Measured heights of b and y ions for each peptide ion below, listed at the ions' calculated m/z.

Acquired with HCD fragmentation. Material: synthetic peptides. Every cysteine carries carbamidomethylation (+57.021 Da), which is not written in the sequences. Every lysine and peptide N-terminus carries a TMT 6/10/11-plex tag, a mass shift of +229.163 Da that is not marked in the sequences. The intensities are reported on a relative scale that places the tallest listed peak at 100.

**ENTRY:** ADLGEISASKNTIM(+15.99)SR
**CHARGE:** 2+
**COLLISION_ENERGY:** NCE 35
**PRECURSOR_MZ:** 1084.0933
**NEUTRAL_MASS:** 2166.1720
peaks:
175.119=29% y(1)
262.151=24% y(2)
301.207=24% b(1)
416.234=100% b(2)
529.318=24% b(3)
586.340=18% b(4)
715.382=53% b(5)
823.462=18% b(12)^2+
828.466=29% b(6)
876.480=18% y(14)^2+
880.004=12% b(13)^2+
915.498=12% b(7)
986.536=12% b(8)
$$$$

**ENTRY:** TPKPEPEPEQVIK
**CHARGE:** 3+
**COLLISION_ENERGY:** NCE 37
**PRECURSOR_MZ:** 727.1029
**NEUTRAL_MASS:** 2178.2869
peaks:
245.184=1% y(2)^2+
331.218=61% b(1)
358.747=1% y(4)^2+
376.276=77% y(1)
393.268=38% b(3)^2+
441.794=3% b(4)^2+
471.795=18% y(6)^2+
489.360=61% y(2)
506.316=100% b(5)^2+
554.842=9% b(6)^2+
584.842=4% y(8)^2+
588.428=27% y(3)
619.363=68% b(7)^2+
667.890=4% b(8)^2+
697.890=2% y(10)^2+
716.487=18% y(4)
732.411=15% b(9)^2+
785.529=8% b(3)
796.440=15% b(10)^2+
845.529=5% y(5)
845.974=8% b(11)^2+
876.519=1% y(11)^2+
902.516=3% b(12)^2+
925.045=16% y(12)^2+
942.582=29% y(6)
1071.625=2% y(7)
1168.677=8% y(8)
1237.719=3% b(7)
1394.773=1% y(10)
$$$$

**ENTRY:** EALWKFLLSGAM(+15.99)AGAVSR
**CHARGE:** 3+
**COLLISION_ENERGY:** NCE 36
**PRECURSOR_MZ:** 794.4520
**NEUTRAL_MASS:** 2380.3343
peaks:
175.119=33% y(1)
359.213=25% b(1)
430.250=25% b(2)
489.278=8% y(5)
543.334=33% b(3)
543.839=42% b(5)^2+
560.315=17% y(6)
617.373=83% b(6)^2+
673.915=100% b(7)^2+
729.413=17% b(4)
730.458=67% b(8)^2+
773.974=25% b(9)^2+
802.484=25% b(10)^2+
835.409=8% y(9)
838.003=33% b(11)^2+
922.441=17% y(10)
975.550=8% b(14)^2+
1011.068=8% b(15)^2+
1035.525=17% y(11)
$$$$

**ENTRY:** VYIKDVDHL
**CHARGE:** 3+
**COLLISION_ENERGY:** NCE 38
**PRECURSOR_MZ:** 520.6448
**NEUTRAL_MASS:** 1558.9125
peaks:
132.102=2% y(1)
269.161=15% y(2)
329.239=8% b(1)
384.188=3% y(3)
481.826=8% b(4)^2+
492.302=7% b(2)
539.339=46% b(5)^2+
588.873=8% b(6)^2+
605.386=2% b(3)
616.348=2% y(8)^2+
646.387=100% b(7)^2+
714.916=2% b(8)^2+
$$$$

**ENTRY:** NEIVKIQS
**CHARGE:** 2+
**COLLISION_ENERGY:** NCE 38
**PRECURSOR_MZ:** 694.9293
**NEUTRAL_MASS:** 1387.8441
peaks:
344.213=28% b(1)
473.256=64% b(2)
521.837=100% b(5)^2+
578.379=61% b(6)^2+
586.340=63% b(3)
642.408=76% b(7)^2+
685.408=50% b(4)
704.450=32% y(4)
803.519=33% y(5)
916.603=20% y(6)
1045.646=11% y(7)
$$$$